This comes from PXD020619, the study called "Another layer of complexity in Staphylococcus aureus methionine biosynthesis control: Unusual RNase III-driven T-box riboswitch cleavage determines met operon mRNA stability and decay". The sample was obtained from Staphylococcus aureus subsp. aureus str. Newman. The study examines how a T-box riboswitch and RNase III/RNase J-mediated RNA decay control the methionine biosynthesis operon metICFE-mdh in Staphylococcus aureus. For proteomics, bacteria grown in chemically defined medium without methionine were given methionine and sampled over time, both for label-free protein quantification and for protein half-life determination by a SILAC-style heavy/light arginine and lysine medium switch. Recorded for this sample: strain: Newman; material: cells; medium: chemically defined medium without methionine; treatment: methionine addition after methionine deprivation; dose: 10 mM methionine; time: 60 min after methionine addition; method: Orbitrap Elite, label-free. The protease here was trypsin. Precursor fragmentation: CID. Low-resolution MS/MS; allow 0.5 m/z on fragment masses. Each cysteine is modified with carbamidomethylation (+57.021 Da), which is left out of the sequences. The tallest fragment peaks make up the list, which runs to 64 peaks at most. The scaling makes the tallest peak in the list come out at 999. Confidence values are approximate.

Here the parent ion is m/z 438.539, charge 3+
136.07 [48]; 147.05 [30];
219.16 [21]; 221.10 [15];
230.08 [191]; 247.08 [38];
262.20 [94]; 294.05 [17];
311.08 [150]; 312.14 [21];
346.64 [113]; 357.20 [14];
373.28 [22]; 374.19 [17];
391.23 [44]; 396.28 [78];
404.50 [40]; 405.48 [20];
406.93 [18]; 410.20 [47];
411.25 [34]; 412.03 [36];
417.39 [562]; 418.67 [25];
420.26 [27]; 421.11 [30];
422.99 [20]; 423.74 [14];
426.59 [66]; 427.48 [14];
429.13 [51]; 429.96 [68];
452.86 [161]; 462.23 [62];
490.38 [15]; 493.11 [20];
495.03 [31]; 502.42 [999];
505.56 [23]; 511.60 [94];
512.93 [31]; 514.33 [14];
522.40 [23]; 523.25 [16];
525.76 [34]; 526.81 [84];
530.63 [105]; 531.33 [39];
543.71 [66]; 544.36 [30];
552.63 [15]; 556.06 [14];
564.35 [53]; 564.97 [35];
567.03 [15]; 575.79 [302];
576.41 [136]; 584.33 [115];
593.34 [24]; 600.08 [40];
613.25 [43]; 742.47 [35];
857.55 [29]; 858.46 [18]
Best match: YM[Oxidation]VIREDEDK
Assignment confidence: near certain
Mods: oxidation on M2
Elemental formula: C55H88N14O21S
Calculated monoisotopic mass: 1312.5969 Da
Matched intensity: 45%
Bond coverage: 6 of 9
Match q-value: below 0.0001
Protein: Small ribosomal subunit protein bS6 (rpsF, A6QE47)
Protein's organism: Staphylococcus aureus
Neutral mass: 1312.595 Da
Ion assignments: y1+ (147.05), y2+ (262.20), b2+ (311.08), y3-H2O+ (373.28), y3+ (391.23), b3+ (410.20), y7++ (452.86), b7++ (462.23), y8++ (502.42), b8++ (526.81), y9++ (575.79), b9++ (584.33)